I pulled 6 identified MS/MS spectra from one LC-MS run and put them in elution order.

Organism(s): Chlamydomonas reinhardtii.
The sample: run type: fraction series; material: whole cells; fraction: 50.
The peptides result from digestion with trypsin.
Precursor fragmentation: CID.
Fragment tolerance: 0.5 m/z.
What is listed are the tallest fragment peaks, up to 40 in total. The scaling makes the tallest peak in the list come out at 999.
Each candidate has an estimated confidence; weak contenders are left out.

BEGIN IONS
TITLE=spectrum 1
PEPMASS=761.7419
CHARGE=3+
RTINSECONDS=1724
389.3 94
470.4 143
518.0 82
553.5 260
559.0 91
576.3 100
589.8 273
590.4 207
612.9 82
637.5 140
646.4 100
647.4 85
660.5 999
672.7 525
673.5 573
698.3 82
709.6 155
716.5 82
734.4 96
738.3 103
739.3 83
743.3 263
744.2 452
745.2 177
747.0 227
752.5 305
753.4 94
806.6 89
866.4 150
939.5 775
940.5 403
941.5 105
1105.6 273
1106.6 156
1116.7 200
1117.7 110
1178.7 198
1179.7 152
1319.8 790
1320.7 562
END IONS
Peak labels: 743.3 is y9; 939.5 is y11 +PV; 470.4 is y11 2+; 1178.7 is y14 +PAA; 589.8 is y14 2+; 660.5 is y16 2+ +AA; 709.6 is y17 2+ +P; 698.3 is b8; 866.4 is b10 +PA; 518.0 is b12 2+ +PA; 1105.6 is b13 +A; 553.5 is b13 2+; 637.5 is b15 2+ +PA; 672.7 is b16 2+ +A; 806.6 is b19 2+ +PVA; 940.5 is y11 13C; 1106.6 is b13 13C; 1179.7 is y14 13C
Ranked matches:
1. KGSDAAPAPAPAAPAAPVAPAAAASGK - highly likely, 90%

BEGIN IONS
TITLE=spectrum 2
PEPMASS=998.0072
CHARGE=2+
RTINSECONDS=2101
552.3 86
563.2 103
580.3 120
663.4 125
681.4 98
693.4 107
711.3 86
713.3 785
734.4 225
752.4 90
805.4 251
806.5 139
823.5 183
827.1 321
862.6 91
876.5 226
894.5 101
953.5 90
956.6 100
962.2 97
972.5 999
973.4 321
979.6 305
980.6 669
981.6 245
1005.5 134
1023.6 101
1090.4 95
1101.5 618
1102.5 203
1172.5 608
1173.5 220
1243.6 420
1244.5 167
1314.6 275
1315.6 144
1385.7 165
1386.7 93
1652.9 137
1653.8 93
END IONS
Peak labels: 972.5 is y10; 1101.5 is y11 +E; 1172.5 is y12 +A; 1243.6 is y13 +A; 1314.6 is y14 +A; 1385.7 is y15 +A; 693.4 is y15 2+; 1652.9 is y18 +PVA; 827.1 is y18 2+; 862.6 is y19 2+ +A; 681.4 is b8; 752.4 is b9 +A; 823.5 is b10 +A; 894.5 is b11 +A; 1023.6 is b12 +E; 663.4 is b8-H2O; 734.4 is b9-H2O; 805.4 is b10-H2O; 876.5 is b11-H2O; 1005.5 is b12-H2O; 806.5 is b10-H2O 13C; 973.4 is y10 13C; 1102.5 is y11 13C; 1173.5 is y12 13C; 1244.5 is y13 13C; 1315.6 is y14 13C; 1386.7 is y15 13C; 1653.8 is y18 13C
Ranked matches:
1. TVAAPVAAAAAEPAEGEAAEAK - highly likely, 90%

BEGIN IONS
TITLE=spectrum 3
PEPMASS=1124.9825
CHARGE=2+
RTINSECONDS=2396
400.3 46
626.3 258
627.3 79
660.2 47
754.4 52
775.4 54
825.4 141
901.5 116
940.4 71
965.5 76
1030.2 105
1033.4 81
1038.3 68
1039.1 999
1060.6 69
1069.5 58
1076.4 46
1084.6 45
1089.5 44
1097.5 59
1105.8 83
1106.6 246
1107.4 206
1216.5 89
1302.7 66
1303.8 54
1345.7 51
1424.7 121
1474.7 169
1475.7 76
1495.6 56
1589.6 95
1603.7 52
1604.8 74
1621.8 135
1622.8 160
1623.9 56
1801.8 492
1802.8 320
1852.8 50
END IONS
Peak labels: 754.4 is y7; 825.4 is y8 +A; 940.4 is y9 +D; 1069.5 is y10 +E; 1216.5 is y11 +F; 1345.7 is y12 +E; 1474.7 is y13 +E; 1589.6 is y14 +D; 1801.8 is y16 +PD; 901.5 is y16 2+; 965.5 is y17 2+ +K; 1039.1 is y18 2+ +F; 660.2 is b6; 775.4 is b7 +D; 1033.4 is b9 +EE; 1424.7 is b12 +FED; 1495.6 is b13 +A; 1852.8 is b17; 1030.2 is y18-H2O 2+; 1621.8 is b15-H2O; 1475.7 is y13 13C; 1802.8 is y16 13C
Ranked matches:
1. GDFKPDDEEFEDASGNVYSK - almost certain, 99%

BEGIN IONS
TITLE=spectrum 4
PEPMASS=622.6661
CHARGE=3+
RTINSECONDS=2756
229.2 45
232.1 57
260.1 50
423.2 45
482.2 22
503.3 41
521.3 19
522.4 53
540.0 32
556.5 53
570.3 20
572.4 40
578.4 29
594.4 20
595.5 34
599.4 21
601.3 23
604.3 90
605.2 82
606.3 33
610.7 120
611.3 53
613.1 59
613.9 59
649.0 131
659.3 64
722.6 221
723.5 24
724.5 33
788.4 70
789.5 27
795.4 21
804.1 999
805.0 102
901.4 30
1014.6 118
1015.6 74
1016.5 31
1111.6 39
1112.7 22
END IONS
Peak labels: 572.4 is y6; 659.3 is y7 +S; 788.4 is y8 +E; 901.4 is y9 +L; 1014.6 is y10 +L; 1111.6 is y11 +P; 556.5 is y11 2+; 649.0 is y13 2+ +GK; 722.6 is y14 2+ +F; 804.1 is y15 2+ +Y; 260.1 is b2 +C(cam)V; 423.2 is b3 +Y; 570.3 is b4 +F; 540.0 is b9 2+; 604.3 is b10 2+ +E; 611.3 is y12-H2O 2+; 232.1 is a2; 789.5 is y8 13C; 1015.6 is y10 13C; 1112.7 is y11 13C
Ranked matches:
1. C(cam)VYFGKPLLESGTLGPK - almost certain, 99%

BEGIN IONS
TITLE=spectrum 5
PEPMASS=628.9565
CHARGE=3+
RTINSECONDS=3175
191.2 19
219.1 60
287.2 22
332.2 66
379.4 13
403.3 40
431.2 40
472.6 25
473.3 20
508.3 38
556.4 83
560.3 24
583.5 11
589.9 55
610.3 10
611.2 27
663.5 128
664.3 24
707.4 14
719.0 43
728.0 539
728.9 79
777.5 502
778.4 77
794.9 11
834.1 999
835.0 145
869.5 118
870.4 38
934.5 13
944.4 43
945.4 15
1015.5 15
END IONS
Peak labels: 944.4 is y7; 472.6 is y7 2+; 1015.5 is y8 +A; 508.3 is y8 2+; 589.9 is y9 2+ +Y; 663.5 is y10 2+ +F; 728.0 is y11 2+ +E; 777.5 is y12 2+ +V; 834.1 is y13 2+ +L; 556.4 is y13 3+; 869.5 is y14 2+ +A; 219.1 is b2 +FA; 332.2 is b3 +L; 431.2 is b4 +V; 560.3 is b5 +E; 707.4 is b6 +F; 719.0 is y11-H2O 2+; 403.3 is a4; 945.4 is y7 13C
Ranked matches:
1. FALVEFYAPWC(cam)GHC(cam)K - almost certain, 99%

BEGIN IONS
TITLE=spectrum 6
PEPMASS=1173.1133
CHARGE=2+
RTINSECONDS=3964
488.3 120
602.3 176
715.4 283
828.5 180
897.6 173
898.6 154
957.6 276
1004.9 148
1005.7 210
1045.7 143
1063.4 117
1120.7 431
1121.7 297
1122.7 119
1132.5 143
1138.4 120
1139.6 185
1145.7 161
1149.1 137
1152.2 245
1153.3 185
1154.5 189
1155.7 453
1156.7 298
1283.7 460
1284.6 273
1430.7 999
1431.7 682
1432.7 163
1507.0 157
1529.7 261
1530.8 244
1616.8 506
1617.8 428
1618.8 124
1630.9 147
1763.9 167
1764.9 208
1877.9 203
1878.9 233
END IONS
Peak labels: 488.3 is y4; 602.3 is y5 +N; 715.4 is y6 +L; 828.5 is y7 +I; 957.6 is y8 +E; 1120.7 is y9 +Y; 1283.7 is y10 +Y; 1430.7 is y11 +F; 1529.7 is y12 +V; 1616.8 is y13 +S; 1763.9 is y14 +F; 1877.9 is y15 +N; 1630.9 is b14; 897.6 is b9-H2O; 1045.7 is b10-NH3; 1121.7 is y9 13C; 1284.6 is y10 13C; 1431.7 is y11 13C; 1530.8 is y12 13C; 1617.8 is y13 13C; 1764.9 is y14 13C; 1878.9 is y15 13C
Ranked matches:
1. LGLALNFSVFYYEILNSPER - almost certain, 99%